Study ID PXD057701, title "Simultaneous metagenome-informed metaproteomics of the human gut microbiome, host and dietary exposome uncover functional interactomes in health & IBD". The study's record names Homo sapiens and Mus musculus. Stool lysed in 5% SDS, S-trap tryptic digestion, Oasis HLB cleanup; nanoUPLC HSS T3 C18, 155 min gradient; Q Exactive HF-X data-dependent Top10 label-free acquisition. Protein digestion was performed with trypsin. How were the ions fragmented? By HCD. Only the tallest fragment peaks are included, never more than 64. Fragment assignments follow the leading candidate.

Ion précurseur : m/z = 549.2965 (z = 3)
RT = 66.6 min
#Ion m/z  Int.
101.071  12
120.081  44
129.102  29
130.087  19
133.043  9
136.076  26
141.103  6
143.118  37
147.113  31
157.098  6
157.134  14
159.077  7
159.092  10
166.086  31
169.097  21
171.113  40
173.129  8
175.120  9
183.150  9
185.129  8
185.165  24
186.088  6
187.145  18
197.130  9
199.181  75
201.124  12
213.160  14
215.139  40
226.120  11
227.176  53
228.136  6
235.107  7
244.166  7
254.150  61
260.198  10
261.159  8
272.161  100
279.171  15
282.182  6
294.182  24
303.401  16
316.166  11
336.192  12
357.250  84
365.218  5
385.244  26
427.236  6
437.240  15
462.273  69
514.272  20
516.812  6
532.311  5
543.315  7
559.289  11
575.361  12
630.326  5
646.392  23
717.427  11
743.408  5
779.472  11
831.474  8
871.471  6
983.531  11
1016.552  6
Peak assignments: 147.113 y1, 294.182 y2, 365.218 y3, 462.273 y4, 575.361 y5, 646.392 y6, 717.427 y7, 831.474 y8, 1016.552 y10, 227.176 b2, 630.326 b6, 129.102 y1-H2O, 130.087 y1-NH3, 199.181 a2, 282.182 internal-ALP, 316.166 internal-PAF, 101.071 imm(Q), 120.081 imm(F), 133.043 imm(C(cam))
Best hit: LLVGSC(cam)GQNAALPAFK [99%]
PTMs: carbamidomethylation on C6
Elemental formula: C73H120N20O21S
Monoisotopic mass: 1644.8658 Da
Cleavages seen: 10 of 15
Protein: Mucin-2 (Fcgbp, E9Q9C6)
Protein positions: 473-488
Peptide ends: one end was not made by the enzyme
Stretches of unproven order: V3-C6, G7-Q8